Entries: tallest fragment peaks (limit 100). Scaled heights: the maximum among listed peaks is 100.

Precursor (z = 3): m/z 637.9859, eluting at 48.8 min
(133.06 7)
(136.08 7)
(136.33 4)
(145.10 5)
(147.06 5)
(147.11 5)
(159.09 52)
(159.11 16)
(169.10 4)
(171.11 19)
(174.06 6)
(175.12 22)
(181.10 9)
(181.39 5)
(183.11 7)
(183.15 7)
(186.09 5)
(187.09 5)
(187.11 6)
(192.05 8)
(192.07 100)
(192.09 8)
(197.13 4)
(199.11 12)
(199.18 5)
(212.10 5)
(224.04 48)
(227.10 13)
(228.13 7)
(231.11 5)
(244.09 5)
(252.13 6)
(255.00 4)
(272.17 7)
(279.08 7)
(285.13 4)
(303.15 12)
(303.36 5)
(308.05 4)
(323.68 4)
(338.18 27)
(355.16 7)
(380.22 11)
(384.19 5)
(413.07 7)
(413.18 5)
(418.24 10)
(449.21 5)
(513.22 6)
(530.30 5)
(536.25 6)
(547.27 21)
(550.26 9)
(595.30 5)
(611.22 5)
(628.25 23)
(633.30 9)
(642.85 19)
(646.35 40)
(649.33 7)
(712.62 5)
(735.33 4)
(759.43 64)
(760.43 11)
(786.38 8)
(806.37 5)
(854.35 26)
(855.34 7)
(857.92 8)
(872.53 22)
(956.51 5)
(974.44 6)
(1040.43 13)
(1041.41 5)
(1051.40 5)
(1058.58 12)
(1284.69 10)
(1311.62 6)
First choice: PTANEDPEWILVEKDR - near certain
Explained intensity: 47%
Bonds covered: 11 of 15
Protein: Reticulocalbin-2 (Rcn2, Q8BP92)
Protein's organism: Mus musculus
Specificity: one end was not made by the enzyme
Order not fixed by the main ion series: P1-T2, A3-N4, P7-E8, K14-D15
Matched peaks: imm W = 159.09, a2 = 171.11, y1 = 175.12, b2-H2O = 181.10, int(AN) = 186.09, b2 = 199.11, int(PE) = 227.10, int(NE) = 244.09, b3-H2O = 252.13, y5(2+) = 323.68, y6(2+) = 380.22, b4 = 384.19, int(PEW) = 413.18, y3 = 418.24, b5 = 513.22, y4 = 547.27, b6-NH3 = 611.22, b6 = 628.25, y10(2+) = 642.85, y5 = 646.35, y6 = 759.43, b8 = 854.35, y7 = 872.53, b9 = 1040.43, y10 = 1284.69

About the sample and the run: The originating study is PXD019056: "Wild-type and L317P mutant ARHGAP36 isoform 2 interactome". This one is from Mus musculus. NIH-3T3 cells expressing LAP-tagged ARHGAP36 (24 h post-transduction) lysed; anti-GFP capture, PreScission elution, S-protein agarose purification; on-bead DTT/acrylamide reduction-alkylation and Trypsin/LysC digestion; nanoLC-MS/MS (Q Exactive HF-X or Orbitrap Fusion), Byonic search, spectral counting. Protein cleavage by trypsin.